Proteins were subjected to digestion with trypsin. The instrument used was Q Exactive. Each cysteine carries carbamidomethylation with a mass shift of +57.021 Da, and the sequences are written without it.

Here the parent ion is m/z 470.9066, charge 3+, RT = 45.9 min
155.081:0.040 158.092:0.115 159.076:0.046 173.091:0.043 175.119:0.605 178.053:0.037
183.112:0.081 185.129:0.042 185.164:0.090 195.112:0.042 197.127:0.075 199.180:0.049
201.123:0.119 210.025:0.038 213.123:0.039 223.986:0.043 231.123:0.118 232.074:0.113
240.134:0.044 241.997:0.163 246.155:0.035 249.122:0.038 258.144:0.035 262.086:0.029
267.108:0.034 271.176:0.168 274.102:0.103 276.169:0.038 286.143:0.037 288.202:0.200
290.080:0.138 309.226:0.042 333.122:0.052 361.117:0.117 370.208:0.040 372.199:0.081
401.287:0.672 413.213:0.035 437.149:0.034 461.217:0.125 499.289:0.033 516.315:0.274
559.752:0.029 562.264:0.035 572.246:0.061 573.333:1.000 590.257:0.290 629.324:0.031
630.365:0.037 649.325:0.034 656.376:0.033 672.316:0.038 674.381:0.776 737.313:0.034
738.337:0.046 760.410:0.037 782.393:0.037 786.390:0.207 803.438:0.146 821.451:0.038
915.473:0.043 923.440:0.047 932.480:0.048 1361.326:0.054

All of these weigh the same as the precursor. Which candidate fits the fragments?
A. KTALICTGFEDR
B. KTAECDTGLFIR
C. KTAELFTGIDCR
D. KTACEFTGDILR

D, i.e. KTACEFTGDILR.

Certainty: 99%
Ion assignments:
155.081	int TA-H2O
158.092	y(1)-NH3
159.076	int TG
173.091	int TA
175.119	y(1)
213.123	b(2)-NH3
232.074	int AC
249.122	int FT
262.086	int CE-CO
271.176	y(2)-NH3
274.102	int TGD
288.202	y(2)
290.080	int CE
333.122	int TAC
361.117	int ACE
401.287	y(3)
437.149	int CEF
461.217	b(4)
499.289	y(4)-NH3
516.315	y(4)
562.264	b(10)^2
572.246	b(5)-H2O
573.333	y(5)
590.257	b(5)
656.376	y(6)-H2O
674.381	y(6)
803.438	y(7)-H2O
821.451	y(7)
932.480	y(8)-H2O